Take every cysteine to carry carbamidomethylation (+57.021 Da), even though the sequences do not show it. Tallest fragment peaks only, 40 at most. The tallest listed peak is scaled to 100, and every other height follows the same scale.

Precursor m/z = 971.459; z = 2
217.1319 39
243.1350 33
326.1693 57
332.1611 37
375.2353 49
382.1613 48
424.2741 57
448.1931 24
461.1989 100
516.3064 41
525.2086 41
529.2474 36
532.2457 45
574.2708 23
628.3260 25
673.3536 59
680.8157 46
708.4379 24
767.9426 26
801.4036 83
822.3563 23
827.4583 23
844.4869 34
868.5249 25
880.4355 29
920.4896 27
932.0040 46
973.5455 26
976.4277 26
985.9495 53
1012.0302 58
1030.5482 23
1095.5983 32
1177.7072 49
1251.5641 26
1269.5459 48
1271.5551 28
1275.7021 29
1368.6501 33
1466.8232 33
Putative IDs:
#1 (+26.02)-FASEIVDTVYEDGDSIR | 30%
Observed mass: 1940.903 Da
Annotated peaks:
a_2 217.1319
b_3 332.1611
y_3 375.2353
b_4 461.1989
b_6 673.3536
y_11-H2O 1251.5641
y_11 1269.5459
y_12 1368.6501

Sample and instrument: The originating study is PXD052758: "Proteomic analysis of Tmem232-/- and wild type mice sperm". The analysed material came from Mus musculus. Recorded for this sample: material: sperm from caudal epididymis; time: 8 weeks old; multiplexed genotypes: Tmem232 knockout and wild type. Cleaved with trypsin. The instrument in this experiment was timsTOF Pro. Charge deconvolution was applied to those fragments whose charge was readable.